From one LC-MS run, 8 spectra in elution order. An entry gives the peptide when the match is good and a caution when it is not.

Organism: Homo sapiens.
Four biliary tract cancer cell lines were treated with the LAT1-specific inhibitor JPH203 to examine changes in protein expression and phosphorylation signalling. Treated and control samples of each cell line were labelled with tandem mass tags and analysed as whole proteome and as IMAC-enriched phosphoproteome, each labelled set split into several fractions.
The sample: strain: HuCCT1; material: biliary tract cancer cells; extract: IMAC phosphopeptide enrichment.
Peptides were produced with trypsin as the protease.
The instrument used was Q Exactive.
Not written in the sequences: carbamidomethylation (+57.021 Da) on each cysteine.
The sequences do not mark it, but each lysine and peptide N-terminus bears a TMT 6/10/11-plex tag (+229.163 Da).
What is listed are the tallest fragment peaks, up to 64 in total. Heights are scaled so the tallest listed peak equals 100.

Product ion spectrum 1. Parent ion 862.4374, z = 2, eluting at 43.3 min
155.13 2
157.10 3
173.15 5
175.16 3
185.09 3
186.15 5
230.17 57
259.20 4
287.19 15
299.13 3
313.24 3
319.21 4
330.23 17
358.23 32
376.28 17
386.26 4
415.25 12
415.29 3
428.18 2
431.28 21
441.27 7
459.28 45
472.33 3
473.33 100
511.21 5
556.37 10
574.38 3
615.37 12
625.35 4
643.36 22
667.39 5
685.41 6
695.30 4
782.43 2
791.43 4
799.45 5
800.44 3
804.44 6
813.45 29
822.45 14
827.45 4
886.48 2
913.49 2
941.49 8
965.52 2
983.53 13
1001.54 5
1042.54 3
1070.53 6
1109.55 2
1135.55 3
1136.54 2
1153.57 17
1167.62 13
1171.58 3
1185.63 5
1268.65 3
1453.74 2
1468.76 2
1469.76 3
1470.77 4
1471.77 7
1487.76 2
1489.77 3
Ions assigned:
- 376.28: y(1)
- 473.33: y(2)
- 287.19: b(1)
- 358.23: b(2)
- 459.28: b(3)
- 643.36: b(5)
- 827.45: b(7)
- 941.49: b(8)
- 1070.53: b(9)
- 556.37: y(3)-98
- 685.41: y(4)-98
- 799.45: y(5)-98
- 886.48: y(6)-98
- 983.53: y(7)-98
- 1167.62: y(9)-98
- 441.27: b(3)-18
- 625.35: b(5)-18
- 1153.57: b(10)-98
- 259.20: a(1)
- 330.23: a(2)
- 431.28: a(3)
- 615.37: a(5)
- 913.49: a(8)
- 1042.54: a(9)
- 813.45: precursor-98^2
- 157.10: internal-PS-28
- 185.09: internal-PS
- 299.13: internal-PSN
- 428.18: internal-PSNE
- 230.17: intact tag
Match: GATPSPSNET(ph)PK
Chance of being right: 0.99
Other contenders: none close
Theoretical neutral mass: 1722.8595 Da
Mass error: +0.4 ppm
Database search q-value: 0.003
Source protein: Myristoylated alanine-rich C-kinase substrate (MARCKS, P29966)
Organism: Homo sapiens
Neutral mass: 1722.860 Da

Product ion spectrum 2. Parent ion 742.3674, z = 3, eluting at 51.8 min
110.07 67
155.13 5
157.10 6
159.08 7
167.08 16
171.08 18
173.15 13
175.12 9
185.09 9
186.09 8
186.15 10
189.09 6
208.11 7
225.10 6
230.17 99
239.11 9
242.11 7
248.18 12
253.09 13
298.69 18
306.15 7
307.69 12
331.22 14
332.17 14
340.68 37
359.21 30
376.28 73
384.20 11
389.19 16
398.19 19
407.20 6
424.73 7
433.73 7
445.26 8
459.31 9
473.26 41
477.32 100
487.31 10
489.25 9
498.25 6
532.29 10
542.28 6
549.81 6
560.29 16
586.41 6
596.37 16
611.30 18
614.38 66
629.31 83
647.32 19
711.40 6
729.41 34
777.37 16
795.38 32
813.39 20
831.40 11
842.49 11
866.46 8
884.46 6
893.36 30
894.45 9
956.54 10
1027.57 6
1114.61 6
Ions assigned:
- 376.28: y(1)
- 477.32: y(2)
- 614.38: y(3)
- 307.69: y(3)^2
- 729.41: y(4)
- 842.49: y(5)
- 956.54: y(6)
- 1027.57: y(7)
- 1114.61: y(8)
- 359.21: b(1)
- 473.26: b(2)
- 560.29: b(3)
- 647.32: b(4)
- 459.31: y(2)-18
- 596.37: y(3)-18
- 298.69: y(3)-18^2
- 711.40: y(4)-18
- 542.28: b(3)-18
- 629.31: b(4)-18
- 813.39: b(6)-98
- 893.36: b(6)-18
- 331.22: a(1)
- 445.26: a(2)
- 532.29: a(3)
- 157.10: internal-SP-28
- 159.08: internal-SA
- 167.08: internal-SP-18
- 171.08: internal-TS-18
- 185.09: internal-SP
- 186.09: internal-AN
- 189.09: internal-TS
- 225.10: internal-DH-28
- 239.11: internal-HT
- 253.09: internal-DH
- 110.07: Imm-H
- 230.17: intact tag
Match: ENSSPS(ph)VTSANLDHTK
Chance of being right: 0.40
Other contenders: ENSSPSVT(ph)SANLDHTK (0.30); ENSS(ph)PSVTSANLDHTK (0.25)
Same sequence; the site is what is uncertain.
Source protein: Cyclin-K (CCNK, O75909)
Organism: Homo sapiens
Neutral mass: 2224.080 Da

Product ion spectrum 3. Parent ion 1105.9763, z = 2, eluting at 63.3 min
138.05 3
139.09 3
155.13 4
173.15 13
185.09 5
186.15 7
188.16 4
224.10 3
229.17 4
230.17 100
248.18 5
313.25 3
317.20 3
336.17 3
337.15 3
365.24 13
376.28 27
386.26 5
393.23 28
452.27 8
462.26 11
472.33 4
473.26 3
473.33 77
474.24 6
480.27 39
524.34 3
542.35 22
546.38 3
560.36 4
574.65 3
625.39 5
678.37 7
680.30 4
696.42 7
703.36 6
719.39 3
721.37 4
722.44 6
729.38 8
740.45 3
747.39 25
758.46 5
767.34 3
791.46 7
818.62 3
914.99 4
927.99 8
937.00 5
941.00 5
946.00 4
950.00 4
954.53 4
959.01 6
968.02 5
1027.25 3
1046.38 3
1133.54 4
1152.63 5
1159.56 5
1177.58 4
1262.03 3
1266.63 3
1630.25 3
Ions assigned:
- 376.28: y(1)
- 473.33: y(2)
- 560.36: y(3)
- 758.46: y(5)
- 393.23: b(1)
- 480.27: b(2)
- 678.37: b(4)
- 542.35: y(3)-18
- 740.45: y(5)-18
- 462.26: b(2)-18
- 747.39: b(5)-98
- 365.24: a(1)
- 452.27: a(2)
- 185.09: internal-SP
- 230.17: intact tag
Match: YSPTS(ph)PTY(ph)S(ph)PTSPK
Chance of being right: 0.55
Other contenders: YSPTS(ph)PT(ph)YS(ph)PTSPK (0.25)
Same sequence; the site is what is uncertain.
Source protein: DNA-directed RNA polymerase II subunit RPB1 (POLR2A, P24928)
Organism: Homo sapiens
Neutral mass: 2209.938 Da

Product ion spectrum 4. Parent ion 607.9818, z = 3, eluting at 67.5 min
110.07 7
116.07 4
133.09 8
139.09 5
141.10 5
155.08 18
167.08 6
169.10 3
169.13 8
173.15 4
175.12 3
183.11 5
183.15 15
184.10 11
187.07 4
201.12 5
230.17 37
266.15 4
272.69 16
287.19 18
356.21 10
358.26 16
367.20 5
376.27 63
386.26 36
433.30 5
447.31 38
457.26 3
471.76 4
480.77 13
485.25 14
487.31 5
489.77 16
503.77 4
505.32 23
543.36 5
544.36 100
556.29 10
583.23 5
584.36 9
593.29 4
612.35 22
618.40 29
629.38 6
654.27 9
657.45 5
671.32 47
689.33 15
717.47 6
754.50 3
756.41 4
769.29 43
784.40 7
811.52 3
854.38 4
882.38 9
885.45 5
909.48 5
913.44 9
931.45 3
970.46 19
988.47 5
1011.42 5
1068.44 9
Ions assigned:
- 376.27: y(1)
- 447.31: y(2)
- 544.36: y(3)
- 272.69: y(3)^2
- 657.45: y(4)
- 754.50: y(5)
- 811.52: y(6)
- 287.19: b(1)
- 583.23: b(3)
- 654.27: b(4)
- 769.29: b(5)
- 882.38: b(6)
- 1011.42: b(7)
- 1068.44: b(8)
- 358.26: y(1)-18
- 356.21: b(2)-98
- 485.25: b(3)-98
- 556.29: b(4)-98
- 671.32: b(5)-98
- 784.40: b(6)-98
- 913.44: b(7)-98
- 970.46: b(8)-98
- 854.38: a(6)
- 141.10: internal-PA-28
- 155.08: internal-GP
- 169.10: internal-PA
- 187.07: internal-AD
- 230.17: intact tag
Match: GS(ph)EADIEGPLPAK
Chance of being right: 0.99
Other contenders: none close
Theoretical neutral mass: 1820.9327 Da
Mass error: -5.0 ppm
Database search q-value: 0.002
Source protein: Protein SON (SON, P18583)
Organism: Homo sapiens
Neutral mass: 1820.924 Da

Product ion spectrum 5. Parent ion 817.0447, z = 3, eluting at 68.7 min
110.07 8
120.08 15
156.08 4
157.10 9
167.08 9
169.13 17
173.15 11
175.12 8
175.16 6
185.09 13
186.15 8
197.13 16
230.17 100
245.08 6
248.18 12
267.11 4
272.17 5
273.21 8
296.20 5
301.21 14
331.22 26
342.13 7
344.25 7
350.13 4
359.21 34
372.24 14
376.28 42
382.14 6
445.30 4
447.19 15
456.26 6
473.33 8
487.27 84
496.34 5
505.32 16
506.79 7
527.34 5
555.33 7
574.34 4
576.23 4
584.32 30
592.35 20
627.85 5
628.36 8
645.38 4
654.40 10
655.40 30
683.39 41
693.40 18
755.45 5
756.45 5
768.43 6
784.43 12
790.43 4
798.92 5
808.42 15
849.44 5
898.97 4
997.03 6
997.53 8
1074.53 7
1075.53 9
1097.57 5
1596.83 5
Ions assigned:
- 376.28: y(1)
- 505.32: y(2)
- 592.35: y(3)
- 693.40: y(4)
- 808.42: y(5)
- 301.21: b(1)
- 372.24: b(2)
- 487.27: b(3)
- 584.32: b(4)
- 683.39: b(5)
- 574.34: y(3)-18
- 273.21: a(1)
- 344.25: a(2)
- 655.40: a(5)
- 120.08: Imm-F
- 230.17: intact tag
Match: AADPVPS(ph)FDESSQDTSEK isolated at M+1
Chance of being right: 0.55
Other contenders: AADPVPSFDES(ph)SQDTSEK isolated at M+1 (0.20); AADPVPSFDESS(ph)QDTSEK isolated at M+1 (0.15)
Same sequence; the site is what is uncertain.
Source protein: ATPase family AAA domain-containing protein 5 (ATAD5, Q96QE3)
Organism: Homo sapiens
Neutral mass: 2448.112 Da (M+1 peak)

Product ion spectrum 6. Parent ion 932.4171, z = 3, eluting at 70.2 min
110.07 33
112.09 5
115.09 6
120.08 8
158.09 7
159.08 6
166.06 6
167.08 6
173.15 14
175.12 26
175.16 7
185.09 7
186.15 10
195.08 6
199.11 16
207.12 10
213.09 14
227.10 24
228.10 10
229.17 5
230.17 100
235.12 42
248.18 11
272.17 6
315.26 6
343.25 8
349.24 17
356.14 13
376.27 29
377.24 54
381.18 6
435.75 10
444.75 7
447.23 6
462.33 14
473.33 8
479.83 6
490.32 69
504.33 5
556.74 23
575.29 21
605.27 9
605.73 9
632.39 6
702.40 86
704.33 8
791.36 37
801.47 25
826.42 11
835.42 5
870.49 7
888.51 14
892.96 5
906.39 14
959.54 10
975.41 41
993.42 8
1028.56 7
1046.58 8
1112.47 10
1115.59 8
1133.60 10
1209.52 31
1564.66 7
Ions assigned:
- 175.12: y(1)
- 447.23: y(5)
- 575.29: y(7)
- 704.33: y(8)
- 791.36: y(9)
- 906.39: y(10)
- 605.73: y(12)^2
- 377.24: b(1)
- 490.32: b(2)
- 702.40: b(4)
- 801.47: b(5)
- 888.51: b(6)
- 959.54: b(7)
- 1046.58: b(8)
- 1133.60: b(9)
- 158.09: y(1)-17
- 975.41: y(11)-98
- 1112.47: y(12)-98
- 556.74: y(12)-98^2
- 1209.52: y(13)-98
- 605.27: y(13)-98^2
- 1564.66: y(16)-98
- 870.49: b(6)-18
- 1028.56: b(8)-18
- 1115.59: b(9)-18
- 349.24: a(1)
- 462.33: a(2)
- 159.08: internal-SA
- 167.08: internal-SP-18
- 185.09: internal-SP
- 199.11: internal-PE-28
- 207.12: internal-PH-28
- 213.09: internal-PD
- 227.10: internal-PE
- 235.12: internal-PH
- 356.14: internal-PEE
- 110.07: Imm-H
- 112.09: Imm-R-17
- 120.08: Imm-F
- 230.17: intact tag
Match: FLPDVSASSPEEPHS(ph)DSEGAGSGAR
Chance of being right: 0.99
Other contenders: none close
Theoretical neutral mass: 2794.2286 Da
Mass error: +0.3 ppm
Source protein: Reticulophagy regulator 2 (RETREG2, Q8NC44)
Organism: Homo sapiens
Neutral mass: 2794.229 Da

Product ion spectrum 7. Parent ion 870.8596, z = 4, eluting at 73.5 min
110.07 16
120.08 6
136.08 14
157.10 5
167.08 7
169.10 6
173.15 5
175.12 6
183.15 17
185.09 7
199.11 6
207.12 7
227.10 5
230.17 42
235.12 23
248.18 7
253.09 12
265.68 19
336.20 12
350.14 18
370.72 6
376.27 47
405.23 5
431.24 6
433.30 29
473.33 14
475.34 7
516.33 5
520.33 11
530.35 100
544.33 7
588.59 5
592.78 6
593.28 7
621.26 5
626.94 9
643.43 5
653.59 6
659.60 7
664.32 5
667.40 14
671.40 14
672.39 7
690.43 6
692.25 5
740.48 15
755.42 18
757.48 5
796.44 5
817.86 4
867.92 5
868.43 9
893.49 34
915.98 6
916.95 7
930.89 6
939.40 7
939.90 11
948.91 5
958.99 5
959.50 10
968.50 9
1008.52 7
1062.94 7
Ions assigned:
- 376.27: y(1)
- 433.30: y(2)
- 530.35: y(3)
- 265.68: y(3)^2
- 643.43: y(4)
- 740.48: y(5)
- 671.40: b(4)
- 336.20: b(4)^2
- 370.72: b(5)-18^2
- 110.07: Imm-H
- 136.08: Imm-Y
- 230.17: intact tag
Match: GRLDSSEMDHSENEDY(ph)TMS(ph)S(ph)PLPGK
Chance of being right: 0.10
Other contenders: GRLDS(ph)SEMDHS(ph)ENEDYTMSS(ph)PLPGK (0.10); GRLDSSEMDHSENEDYT(ph)MS(ph)S(ph)PLPGK (0.05); GRLDS(ph)S(ph)EMDHS(ph)ENEDYTMSSPLPGK (0.05)
Same sequence; the site is what is uncertain.
Neutral mass: 3479.409 Da

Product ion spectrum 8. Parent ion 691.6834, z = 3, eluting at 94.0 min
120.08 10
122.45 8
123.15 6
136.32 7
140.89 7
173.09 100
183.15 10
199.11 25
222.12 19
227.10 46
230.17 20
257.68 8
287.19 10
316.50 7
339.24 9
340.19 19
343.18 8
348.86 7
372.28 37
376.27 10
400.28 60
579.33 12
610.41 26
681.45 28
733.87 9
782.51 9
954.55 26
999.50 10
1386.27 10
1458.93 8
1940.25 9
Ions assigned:
- 173.09: y(2)
- 287.19: b(1)
- 400.28: b(2)
- 610.41: b(4)
- 681.45: b(5)
- 954.55: b(8)
- 372.28: a(2)
- 199.11: internal-PE-28
- 227.10: internal-PE
- 340.19: internal-PEL
- 230.17: intact tag
Match: GIPLATGDTS(ph)PEPELLPG
Chance of being right: 0.85
Other contenders: GIPLATGDT(ph)SPEPELLPG (0.05)
Same sequence; the site is what is uncertain.
Theoretical neutral mass: 2072.0282 Da
Mass error: +0.1 ppm
Source protein: Eukaryotic translation initiation factor 3 subunit G (EIF3G, O75821)
Organism: Homo sapiens
Neutral mass: 2072.028 Da